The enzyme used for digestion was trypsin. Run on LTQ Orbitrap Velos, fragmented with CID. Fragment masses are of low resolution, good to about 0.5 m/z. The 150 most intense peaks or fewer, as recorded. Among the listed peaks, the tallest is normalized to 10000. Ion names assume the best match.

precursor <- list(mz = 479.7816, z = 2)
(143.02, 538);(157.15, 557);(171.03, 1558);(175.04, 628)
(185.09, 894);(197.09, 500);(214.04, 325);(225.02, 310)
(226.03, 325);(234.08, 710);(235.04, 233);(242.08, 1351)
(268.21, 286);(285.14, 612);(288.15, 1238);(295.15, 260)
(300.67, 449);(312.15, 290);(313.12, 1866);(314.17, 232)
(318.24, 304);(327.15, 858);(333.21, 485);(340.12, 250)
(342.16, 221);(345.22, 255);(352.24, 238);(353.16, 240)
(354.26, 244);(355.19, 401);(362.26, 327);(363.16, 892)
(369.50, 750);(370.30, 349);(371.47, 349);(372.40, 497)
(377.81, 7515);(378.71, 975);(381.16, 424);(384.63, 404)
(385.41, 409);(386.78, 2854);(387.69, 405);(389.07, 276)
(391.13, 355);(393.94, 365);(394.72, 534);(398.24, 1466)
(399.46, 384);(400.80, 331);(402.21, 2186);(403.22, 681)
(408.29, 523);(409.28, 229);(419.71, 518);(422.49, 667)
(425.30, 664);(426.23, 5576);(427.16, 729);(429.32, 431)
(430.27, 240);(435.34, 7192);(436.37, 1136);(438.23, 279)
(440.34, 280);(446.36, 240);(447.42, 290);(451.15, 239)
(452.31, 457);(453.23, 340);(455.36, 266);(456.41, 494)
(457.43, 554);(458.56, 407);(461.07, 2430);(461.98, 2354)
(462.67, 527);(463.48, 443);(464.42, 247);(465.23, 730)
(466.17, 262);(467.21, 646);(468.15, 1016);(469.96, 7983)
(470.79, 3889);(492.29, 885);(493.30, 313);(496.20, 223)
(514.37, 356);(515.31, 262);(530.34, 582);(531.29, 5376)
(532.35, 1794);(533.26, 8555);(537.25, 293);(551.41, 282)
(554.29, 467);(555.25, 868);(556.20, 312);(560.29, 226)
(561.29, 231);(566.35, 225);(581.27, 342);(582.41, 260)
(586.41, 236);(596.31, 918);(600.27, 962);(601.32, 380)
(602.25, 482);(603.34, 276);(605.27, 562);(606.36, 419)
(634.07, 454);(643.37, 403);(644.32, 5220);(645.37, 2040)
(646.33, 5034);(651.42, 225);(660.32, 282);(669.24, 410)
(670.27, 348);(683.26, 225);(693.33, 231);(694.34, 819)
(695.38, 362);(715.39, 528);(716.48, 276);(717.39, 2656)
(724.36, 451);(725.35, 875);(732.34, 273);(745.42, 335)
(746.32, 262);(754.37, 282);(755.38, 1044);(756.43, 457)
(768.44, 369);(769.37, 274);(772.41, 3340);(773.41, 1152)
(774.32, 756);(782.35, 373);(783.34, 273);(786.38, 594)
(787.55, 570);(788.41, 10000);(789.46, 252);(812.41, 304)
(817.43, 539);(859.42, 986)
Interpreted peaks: 234.08 is y2 | 363.16 is y3 | 533.26 is y5 | 646.33 is y6 | 717.39 is y7 | 788.41 is y8 | 859.42 is y9 | 171.03 is b2 | 242.08 is b3 | 313.12 is b4 | 426.23 is b5 | 596.31 is b7 | 725.35 is b8 | 812.41 is b9 | 295.15 is b4-H2O | 465.23 is b6-H2O | 285.14 is a4 | 398.24 is a5 | 427.16 is b5 isotope | 466.17 is b6-H2O isotope | 789.46 is y8 isotope
Leading candidate: VAAALGIESK - 99%
Mods: none; Monoisotopic mass: 957.5495 Da; Precursor error: -0.9 ppm; Backbone bonds with an ion: 8 of 9; Stretches of unproven order: G6-I7